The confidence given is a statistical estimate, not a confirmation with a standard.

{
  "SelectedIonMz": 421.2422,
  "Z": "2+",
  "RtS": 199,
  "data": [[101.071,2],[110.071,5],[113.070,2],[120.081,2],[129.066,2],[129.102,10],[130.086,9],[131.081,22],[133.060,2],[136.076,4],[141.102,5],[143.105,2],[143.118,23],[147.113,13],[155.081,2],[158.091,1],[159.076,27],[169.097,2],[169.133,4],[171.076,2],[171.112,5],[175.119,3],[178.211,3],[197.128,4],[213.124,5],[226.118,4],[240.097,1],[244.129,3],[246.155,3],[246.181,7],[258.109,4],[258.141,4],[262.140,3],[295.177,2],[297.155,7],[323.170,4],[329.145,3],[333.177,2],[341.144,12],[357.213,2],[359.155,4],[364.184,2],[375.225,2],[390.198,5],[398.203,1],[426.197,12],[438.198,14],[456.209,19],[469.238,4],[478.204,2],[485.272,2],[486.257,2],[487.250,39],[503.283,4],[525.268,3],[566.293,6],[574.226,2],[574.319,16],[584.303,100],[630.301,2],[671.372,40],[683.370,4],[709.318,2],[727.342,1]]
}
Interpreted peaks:
* 101.071 = imm(Q)
* 129.102 = y1-H2O
* 130.086 = y1-NH3
* 143.118 = a2
* 147.113 = y1
* 171.112 = b2
* 246.181 = y2
* 297.155 = internal PAQ
* 329.145 = internal AQE
* 357.213 = y3-H2O
* 375.225 = y3
* 426.197 = internal PAQE
* 485.272 = y4-H2O
* 486.257 = y4-NH3
* 503.283 = y4
* 525.268 = internal PAQEV
* 574.319 = y5
* 671.372 = y6
Proposed peptide: AVPAQEVK [confident]
Modified residues: none
Elemental formula: C37H64N10O12
Error: -0.8 ppm
Intensity explained: 32%
Bonds covered: 6 of 7
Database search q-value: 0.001
Neutral mass: 840.470 Da
Stretches of unproven order: A1-V2

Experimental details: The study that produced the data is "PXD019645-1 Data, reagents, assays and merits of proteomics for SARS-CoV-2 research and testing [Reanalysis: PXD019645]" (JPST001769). Cleavage enzyme: trypsin. MS instrument: Orbitrap Fusion Lumos.